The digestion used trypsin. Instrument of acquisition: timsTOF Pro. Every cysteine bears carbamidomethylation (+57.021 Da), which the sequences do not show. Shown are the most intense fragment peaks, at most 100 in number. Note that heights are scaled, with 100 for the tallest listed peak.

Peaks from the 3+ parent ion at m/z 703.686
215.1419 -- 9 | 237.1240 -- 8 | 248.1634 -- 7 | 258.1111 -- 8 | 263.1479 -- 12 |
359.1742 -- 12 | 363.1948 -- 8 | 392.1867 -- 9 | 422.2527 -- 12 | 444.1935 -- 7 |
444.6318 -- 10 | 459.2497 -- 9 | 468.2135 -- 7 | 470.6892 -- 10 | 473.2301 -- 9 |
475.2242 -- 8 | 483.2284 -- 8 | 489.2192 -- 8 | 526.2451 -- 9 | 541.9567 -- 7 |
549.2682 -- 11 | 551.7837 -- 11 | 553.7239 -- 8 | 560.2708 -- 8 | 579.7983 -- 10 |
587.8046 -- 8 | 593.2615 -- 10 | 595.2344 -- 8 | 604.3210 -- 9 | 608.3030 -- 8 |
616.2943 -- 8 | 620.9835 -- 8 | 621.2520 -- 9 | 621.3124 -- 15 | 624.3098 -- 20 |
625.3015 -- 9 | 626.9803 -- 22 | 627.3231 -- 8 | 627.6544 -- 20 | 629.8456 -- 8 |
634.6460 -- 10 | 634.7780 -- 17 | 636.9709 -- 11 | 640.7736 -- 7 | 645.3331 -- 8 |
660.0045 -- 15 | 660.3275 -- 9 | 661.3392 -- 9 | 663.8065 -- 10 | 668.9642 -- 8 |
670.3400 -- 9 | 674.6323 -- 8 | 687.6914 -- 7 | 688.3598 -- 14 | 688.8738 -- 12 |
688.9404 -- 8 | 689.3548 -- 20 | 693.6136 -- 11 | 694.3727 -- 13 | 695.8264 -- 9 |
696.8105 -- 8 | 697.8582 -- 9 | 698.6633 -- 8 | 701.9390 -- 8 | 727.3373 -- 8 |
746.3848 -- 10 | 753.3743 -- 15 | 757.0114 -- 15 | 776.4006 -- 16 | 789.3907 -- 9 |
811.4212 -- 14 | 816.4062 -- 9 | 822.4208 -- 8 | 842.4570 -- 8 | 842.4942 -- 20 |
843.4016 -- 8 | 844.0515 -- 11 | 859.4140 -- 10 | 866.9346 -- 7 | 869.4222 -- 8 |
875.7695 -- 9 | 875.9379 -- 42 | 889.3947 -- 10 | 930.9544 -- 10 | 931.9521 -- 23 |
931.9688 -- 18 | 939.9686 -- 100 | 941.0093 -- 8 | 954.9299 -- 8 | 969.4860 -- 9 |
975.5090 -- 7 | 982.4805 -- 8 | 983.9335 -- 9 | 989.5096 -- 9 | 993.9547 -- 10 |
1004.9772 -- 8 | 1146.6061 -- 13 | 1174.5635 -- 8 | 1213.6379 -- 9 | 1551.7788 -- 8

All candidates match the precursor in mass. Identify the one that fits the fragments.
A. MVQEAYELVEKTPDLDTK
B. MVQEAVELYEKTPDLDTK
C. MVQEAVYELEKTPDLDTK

Best fit: A
The b and y ions that match come to 11 for A, 9 for B and 9 for C.

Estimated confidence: 0.99
Matched peaks:
y2	248.16
b3	359.17
y8²⁺	459.25
y16³⁺	626.98
y11²⁺	629.85
y17³⁺	660.00
y6-H2O	670.34
y6	688.36
y12²⁺	694.37
y7	789.39
y14²⁺	811.42
y15-H2O²⁺	866.93
y15²⁺	875.94
y16-H2O²⁺	930.95
y16²⁺	939.97
y17²⁺	989.51
b10-H2O	1174.56